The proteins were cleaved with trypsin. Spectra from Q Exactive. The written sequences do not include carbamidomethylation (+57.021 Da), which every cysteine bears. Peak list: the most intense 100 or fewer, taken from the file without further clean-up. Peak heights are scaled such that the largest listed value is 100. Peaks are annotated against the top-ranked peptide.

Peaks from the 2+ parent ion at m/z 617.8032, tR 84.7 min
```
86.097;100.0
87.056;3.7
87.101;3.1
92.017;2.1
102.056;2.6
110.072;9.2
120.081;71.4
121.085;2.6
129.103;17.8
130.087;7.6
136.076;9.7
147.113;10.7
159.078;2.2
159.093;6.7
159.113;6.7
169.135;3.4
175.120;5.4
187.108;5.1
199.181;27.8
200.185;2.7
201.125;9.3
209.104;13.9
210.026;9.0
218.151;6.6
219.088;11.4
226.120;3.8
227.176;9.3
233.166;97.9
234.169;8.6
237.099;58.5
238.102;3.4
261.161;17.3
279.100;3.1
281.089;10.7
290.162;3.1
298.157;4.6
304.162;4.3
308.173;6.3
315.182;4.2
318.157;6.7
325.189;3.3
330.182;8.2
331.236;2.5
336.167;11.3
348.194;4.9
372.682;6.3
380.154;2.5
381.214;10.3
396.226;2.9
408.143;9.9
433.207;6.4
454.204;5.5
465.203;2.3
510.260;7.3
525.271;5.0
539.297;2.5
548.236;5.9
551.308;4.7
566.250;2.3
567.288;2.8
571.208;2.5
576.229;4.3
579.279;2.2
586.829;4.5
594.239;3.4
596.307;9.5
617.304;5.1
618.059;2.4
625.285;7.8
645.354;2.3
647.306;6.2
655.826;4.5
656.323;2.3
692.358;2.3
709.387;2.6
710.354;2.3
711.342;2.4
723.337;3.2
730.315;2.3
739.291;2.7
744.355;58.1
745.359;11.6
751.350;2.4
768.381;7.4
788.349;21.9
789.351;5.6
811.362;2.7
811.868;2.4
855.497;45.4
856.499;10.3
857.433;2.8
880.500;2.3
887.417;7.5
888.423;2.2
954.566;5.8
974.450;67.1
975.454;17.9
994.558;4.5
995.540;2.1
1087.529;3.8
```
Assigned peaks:
m/z 147.113: y1
m/z 218.151: y2
m/z 381.214: y3
m/z 510.260: y4
m/z 625.285: y5
m/z 788.349: y6
m/z 887.417: y7
m/z 974.450: y8
m/z 1087.529: y9
m/z 261.161: b2
m/z 348.194: b3
m/z 129.103: y1-H2O
m/z 130.087: y1-NH3
m/z 201.125: y2-NH3
m/z 330.182: b3-H2O
m/z 233.166: a2
m/z 159.113: int. SV-CO
m/z 187.108: int. SV
m/z 279.100: int. YD
m/z 408.143: int. YDE
m/z 465.203: int. SVYD
m/z 571.208: int. YDEY
m/z 86.097: immonium L/I
m/z 102.056: immonium E
m/z 120.081: immonium F
m/z 136.076: immonium Y
m/z 87.101: immonium L/I M+1
m/z 121.085: immonium F M+1
m/z 234.169: a2 M+1
m/z 789.351: y6 M+1
m/z 888.423: y7 M+1
m/z 975.454: y8 M+1
Best hit: FISVYDEYAK [99%]
Modifications: none; Formula: C59H83N11O18; Mass error: +0.1 ppm; Share of listed intensity explained: 53%; Bonds covered: 9 of 9; Order not shown by the fragments: none
Apparently also in the isolation window: IIWKPQNNIPVDEER/3 at m/z 617.66, with y1 175.120, b2 227.176, y2 304.162, y3 433.207, y4 548.236, y5 647.306, y6 744.355